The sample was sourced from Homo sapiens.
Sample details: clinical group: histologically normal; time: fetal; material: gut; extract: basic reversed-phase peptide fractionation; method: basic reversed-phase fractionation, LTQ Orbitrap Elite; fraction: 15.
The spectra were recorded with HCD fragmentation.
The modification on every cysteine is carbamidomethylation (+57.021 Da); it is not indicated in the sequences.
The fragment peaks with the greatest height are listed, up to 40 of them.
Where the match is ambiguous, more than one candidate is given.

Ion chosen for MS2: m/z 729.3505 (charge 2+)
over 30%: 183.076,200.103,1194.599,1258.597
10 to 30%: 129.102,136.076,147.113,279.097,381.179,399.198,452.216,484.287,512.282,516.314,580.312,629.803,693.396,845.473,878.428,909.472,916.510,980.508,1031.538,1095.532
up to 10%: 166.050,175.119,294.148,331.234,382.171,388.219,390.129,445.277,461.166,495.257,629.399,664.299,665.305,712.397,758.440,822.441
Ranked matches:
1. AQYDASELKASM(ox)K | 0.99
PTMs: oxidation on M12 | Elemental formula: C61H100N16O23S | Monoisotopic mass: 1456.6868 Da | Intensity explained: 80% | Cleavages seen: 11 of 12 | Order taken from the database: A1-Q2
Explained peaks: 200.103 (b2), 1194.599 (y11-CH4SO), 183.076 (b2-NH3), 1258.597 (y11), 129.102 (y1-H2O), 1031.538 (y10-CH4SO), 909.472 (y8), 980.508 (y9), 1095.532 (y10), 845.473 (y8-CH4SO), 580.312 (y5), 136.076 (immonium Y), 452.216 (y4), 916.510 (y9-CH4SO), 516.314 (y5-CH4SO), 147.113 (y1), 279.097 (internal YD), 381.179 (y3), 693.396 (y6), 629.803 (y11++), 388.219 (y4-CH4SO), 822.441 (y7), 758.440 (y7-CH4SO), 294.148 (y2), 461.166 (b4-NH3), 629.399 (y6-CH4SO)